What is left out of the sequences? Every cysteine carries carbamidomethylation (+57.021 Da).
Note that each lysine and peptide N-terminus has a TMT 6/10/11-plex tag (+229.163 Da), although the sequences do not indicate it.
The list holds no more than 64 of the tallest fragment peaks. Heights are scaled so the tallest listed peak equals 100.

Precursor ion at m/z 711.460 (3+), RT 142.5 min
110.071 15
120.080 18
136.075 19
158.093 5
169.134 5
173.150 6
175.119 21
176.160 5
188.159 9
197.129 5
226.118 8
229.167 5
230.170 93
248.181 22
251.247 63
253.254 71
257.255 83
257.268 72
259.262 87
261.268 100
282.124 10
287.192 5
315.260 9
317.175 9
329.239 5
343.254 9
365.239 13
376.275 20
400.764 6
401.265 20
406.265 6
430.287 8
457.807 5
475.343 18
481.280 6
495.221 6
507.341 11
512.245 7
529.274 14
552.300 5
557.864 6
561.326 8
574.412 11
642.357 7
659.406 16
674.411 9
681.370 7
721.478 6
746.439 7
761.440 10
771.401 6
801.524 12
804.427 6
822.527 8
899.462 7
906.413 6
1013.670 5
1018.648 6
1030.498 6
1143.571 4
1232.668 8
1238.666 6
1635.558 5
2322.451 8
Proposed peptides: {"VKDIVTPVTFVVK": "probable, 90%"}
Modifications: only the fixed ones
Explained intensity: 23%
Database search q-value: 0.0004
Source protein: Integrin alpha 9 (MGAL_10B013679, A0A8B6HJY6)
Position in protein: 579-591
Stretches of unproven order: K2-D3, P7-V8
Assignments: 230.170 -> whole tag, 376.275 -> y_1, 401.265 -> b_3(2+), 475.343 -> y_2, 120.080 -> F immonium, 801.524 -> b_3, 507.341 -> b_5(2+), 574.412 -> y_3, 822.527 -> y_5, 1018.648 -> y_7, 557.864 -> b_6(2+), 721.478 -> y_4, 329.239 -> b_1, 457.807 -> b_4(2+), 1013.670 -> b_5

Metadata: Sample: Mytilus galloprovincialis. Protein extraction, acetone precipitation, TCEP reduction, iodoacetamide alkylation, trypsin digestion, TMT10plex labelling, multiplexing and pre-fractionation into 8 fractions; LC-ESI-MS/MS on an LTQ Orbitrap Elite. Conditions of this sample: material: oocytes; multiplexed conditions: seawater control, DMSO 1.5 M, ethylene glycol 1.5 M, each cryoprotectant with flash freezing or monitored slow freezing; fraction: 8. Proteolysis: trypsin. The mass spectrometer was LTQ Orbitrap Elite.